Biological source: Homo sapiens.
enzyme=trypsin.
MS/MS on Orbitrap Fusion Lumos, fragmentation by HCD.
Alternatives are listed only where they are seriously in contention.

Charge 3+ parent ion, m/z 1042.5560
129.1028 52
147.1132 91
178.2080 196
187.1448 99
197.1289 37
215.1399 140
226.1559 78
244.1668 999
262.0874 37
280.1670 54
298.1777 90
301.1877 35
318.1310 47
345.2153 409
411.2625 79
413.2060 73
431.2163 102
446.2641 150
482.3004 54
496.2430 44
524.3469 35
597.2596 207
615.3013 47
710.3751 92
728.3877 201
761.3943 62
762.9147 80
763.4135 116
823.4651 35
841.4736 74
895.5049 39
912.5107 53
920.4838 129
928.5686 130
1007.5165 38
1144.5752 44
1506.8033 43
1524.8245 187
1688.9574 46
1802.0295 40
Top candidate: ITTDPTVLATTLNM[+15.9949]LPGLIHSPLIC[+47.9847]TTPK (prob. 90%)
Mass error: +2.0 ppm
Cleavages seen: 15 of 28
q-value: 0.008
Protein: Histone-lysine N-methyltransferase SETD5 (SETD5, Q9C0A6)
Position in protein: 725-753
Species: Homo sapiens
Precursor neutral mass: 3124.646 Da
Order not shown by the fragments: T3-D4, P5-V7, T10-L15, P16-I19, P22-I24
What each peak is: {"y1": 147.11, "y2": 244.17, "y3": 345.22, "y4": 446.26, "y5": 597.26, "y8": 920.48, "y9": 1007.52, "y10": 1144.58, "y14": 1524.82, "y14++": 762.91, "y28++": 1506.80, "b2": 215.14, "b4": 431.22, "b7": 728.39, "b8": 841.47, "b9": 912.51, "y1-H2O": 129.10, "y2-H2O": 226.16, "b2-H2O": 197.13, "b3-H2O": 298.18, "b4-H2O": 413.21, "b7-H2O": 710.38, "b8-H2O": 823.47, "a2": 187.14, "int NM[+15.9949]": 262.09, "int TTD": 318.13, "int PTVL": 411.26, "int PTVLA": 482.30, "y14++ M+1": 763.41}